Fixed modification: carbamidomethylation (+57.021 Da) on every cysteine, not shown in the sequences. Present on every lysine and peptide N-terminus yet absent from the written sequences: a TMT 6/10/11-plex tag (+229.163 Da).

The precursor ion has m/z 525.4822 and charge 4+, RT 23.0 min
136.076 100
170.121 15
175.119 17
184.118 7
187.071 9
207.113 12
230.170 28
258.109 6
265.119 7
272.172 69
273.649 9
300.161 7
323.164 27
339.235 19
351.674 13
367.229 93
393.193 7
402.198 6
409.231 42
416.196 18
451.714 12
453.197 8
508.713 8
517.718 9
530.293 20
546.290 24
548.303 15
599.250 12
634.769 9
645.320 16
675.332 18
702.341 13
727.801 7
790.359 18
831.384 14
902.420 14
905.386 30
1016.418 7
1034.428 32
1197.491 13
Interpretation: HYN(deam)GEAYEDDEHHPR (0.99)
Calculated monoisotopic mass: 2097.8980 Da; Share of listed intensity explained: 92%; Bonds covered: 14 of 14; Protein: DnaJ homolog subfamily A member 1 (Dnaja1, P63037); Residues: 375-389; Species: Mus musculus; Residues the ladder does not order: none
Annotation: 136.076 [Imm-Y], 367.229 [b1], 272.172 [y2], 409.231 [y3], 1034.428 [y8], 905.386 [y7], 230.170 [cleaved tag], 323.164 [b3^2+], 546.290 [y4], 530.293 [b2], 339.235 [a1], 416.196 [b5^2+], 790.359 [y6], 675.332 [y5], 175.119 [y1], 645.320 [b3], 902.420 [b6], 831.384 [b5], 351.674 [b4^2+], 702.341 [b4], 1197.491 [y9], 599.250 [y9^2+], 451.714 [b6^2+], 517.718 [y8^2+], 187.071 [GE internal], 634.769 [y10^2+], 273.649 [y4^2+], 508.713 [y8-18^2+], 453.197 [y7^2+], 1016.418 [y8-18], 184.118 [b1^2+], 727.801 [y12^2+], 258.109 [GEA internal]

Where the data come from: Sampled organism(s): Mus musculus. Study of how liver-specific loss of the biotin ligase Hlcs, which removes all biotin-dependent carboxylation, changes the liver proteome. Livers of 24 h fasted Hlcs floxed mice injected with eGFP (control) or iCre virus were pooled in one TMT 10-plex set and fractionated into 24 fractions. Sample conditions: run type: fraction series; material: liver; genotype: Hlcs floxed; time: 24 h fasted; tmt mix: eGFP-injected control and iCre-injected Hlcs liver knockout; fraction: 23. Cleaved with trypsin. Mass spectrometer Orbitrap Fusion Lumos, fragmentation HCD.